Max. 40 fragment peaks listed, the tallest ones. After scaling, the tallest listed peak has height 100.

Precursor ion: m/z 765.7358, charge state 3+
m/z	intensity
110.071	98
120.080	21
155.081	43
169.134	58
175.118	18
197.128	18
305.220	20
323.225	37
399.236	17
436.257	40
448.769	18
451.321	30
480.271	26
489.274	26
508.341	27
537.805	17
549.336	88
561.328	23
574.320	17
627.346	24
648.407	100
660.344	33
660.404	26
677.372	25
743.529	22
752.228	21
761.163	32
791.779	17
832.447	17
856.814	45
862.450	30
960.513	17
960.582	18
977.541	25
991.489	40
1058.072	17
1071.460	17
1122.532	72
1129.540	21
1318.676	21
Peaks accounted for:
- 648.407: b3
- 549.336: b2
- 1122.532: y10
- 169.134: internal PV-CO
- 155.081: internal GP
- 436.257: b1
- 991.489: y9
- 660.344: y6-NH3
- 862.450: y8
- 977.541: b7
- 677.372: y6
- 120.080: imm. F
- 175.118: y1
- 197.128: internal PV
- 960.513: b7-NH3
Possible sequences:
#1 (+304.21)-MLVSGQGPVMENAQGLGFR (prob. 99%)
Chemical formula: C93[13C]7H164N26[15N]2O29S2; Mass error: +0.9 ppm; Intensity explained: 49%; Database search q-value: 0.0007; Source protein: Haloacid dehalogenase-like hydrolase domain-containing 5 (HDHD5, Q9BXW7); Position in protein: 134-152; Organism: Homo sapiens; Precursor neutral mass: 2294.186 Da; Stretches of unproven order: S4-G7, P8-V9, N12-A13, Q14-F18

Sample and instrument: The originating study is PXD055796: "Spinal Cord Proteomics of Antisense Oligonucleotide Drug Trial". Species of origin: Homo sapiens. Sample conditions: run type: fraction series; material: spinal cord tissue; extract: high-pH reversed-phase peptide fraction; fraction: 06. Digested with trypsin. Fragmentation: HCD; instrument: Orbitrap Astral.